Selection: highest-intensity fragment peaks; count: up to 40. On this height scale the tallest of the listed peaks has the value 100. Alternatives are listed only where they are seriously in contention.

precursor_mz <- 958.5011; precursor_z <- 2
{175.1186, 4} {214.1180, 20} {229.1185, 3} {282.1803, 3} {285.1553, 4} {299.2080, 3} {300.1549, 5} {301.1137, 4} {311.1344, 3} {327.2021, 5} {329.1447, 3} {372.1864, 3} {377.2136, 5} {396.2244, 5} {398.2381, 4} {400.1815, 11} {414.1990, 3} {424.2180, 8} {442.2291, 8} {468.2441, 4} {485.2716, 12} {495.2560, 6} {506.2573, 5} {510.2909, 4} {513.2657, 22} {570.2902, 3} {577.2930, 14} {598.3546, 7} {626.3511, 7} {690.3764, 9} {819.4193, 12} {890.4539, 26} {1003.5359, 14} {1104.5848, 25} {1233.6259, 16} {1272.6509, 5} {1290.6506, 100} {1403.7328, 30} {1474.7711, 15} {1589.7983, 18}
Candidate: GGVLDAIGETIAEIAETTR
Est. probability: 0.99
Molecular formula: C81H138N22O31
Monoisotopic mass: 1914.9898 Da
Error: -1.1 ppm
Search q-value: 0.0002
Observed mass: 1914.988 Da
Residues the ladder does not order: G1-V3
Assignments:
m/z 175.1186: y1
m/z 214.1180: b3
m/z 229.1185: internal LD
m/z 299.2080: a4
m/z 300.1549: internal LDA
m/z 327.2021: b4
m/z 377.2136: y3
m/z 424.2180: b5-18
m/z 442.2291: b5
m/z 485.2716: a6
m/z 495.2560: b6-18
m/z 506.2573: y4
m/z 513.2657: b6
m/z 577.2930: y5
m/z 598.3546: a7
m/z 626.3511: b7
m/z 690.3764: y6
m/z 819.4193: y7
m/z 890.4539: y8
m/z 1003.5359: y9
m/z 1104.5848: y10
m/z 1233.6259: y11
m/z 1272.6509: y12-18
m/z 1290.6506: y12
m/z 1403.7328: y13
m/z 1474.7711: y14
m/z 1589.7983: y15

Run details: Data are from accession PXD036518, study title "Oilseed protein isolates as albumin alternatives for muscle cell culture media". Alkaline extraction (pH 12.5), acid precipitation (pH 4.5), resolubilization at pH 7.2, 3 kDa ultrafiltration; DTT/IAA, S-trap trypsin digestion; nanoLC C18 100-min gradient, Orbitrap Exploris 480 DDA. Recorded for this sample: organism: Glycine max; material: soybean protein isolate; extract: alkaline extraction, acid precipitation, soluble at pH 7.2, ultrafiltration 3 kDa. Cleavage enzyme: trypsin. The instrument in this experiment was Orbitrap Exploris 480; ions were fragmented by HCD.